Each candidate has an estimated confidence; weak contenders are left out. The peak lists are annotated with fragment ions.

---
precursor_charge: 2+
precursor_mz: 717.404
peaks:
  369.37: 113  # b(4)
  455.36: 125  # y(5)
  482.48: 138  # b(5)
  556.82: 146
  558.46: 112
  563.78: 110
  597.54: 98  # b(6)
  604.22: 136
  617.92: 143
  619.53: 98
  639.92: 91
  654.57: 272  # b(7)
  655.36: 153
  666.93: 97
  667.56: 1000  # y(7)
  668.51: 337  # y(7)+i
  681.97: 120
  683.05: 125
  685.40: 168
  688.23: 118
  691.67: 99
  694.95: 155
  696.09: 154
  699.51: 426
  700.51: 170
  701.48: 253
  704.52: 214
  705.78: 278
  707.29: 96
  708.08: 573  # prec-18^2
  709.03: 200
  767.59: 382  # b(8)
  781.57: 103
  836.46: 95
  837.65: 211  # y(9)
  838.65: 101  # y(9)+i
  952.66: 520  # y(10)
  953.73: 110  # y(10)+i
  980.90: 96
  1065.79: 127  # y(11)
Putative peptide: LIAAIDGLPDPGGPK (confidence 99%)
Formula: C65H108N16O20
Bonds covered: 6 of 14
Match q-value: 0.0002
Residues whose order the peaks leave open: L1-A4, P9-D10, P11-K15

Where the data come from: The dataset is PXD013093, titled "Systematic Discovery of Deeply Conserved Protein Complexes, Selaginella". Organism(s): Selaginella moellendorffii. Recorded for this sample: run type: fraction series; material: green tissue; extract: native protein extract, size exclusion chromatography; fraction: SEC fraction 03. The protease used was trypsin. The data come from Orbitrap Fusion Lumos. Fragment tolerance: 0.5 m/z.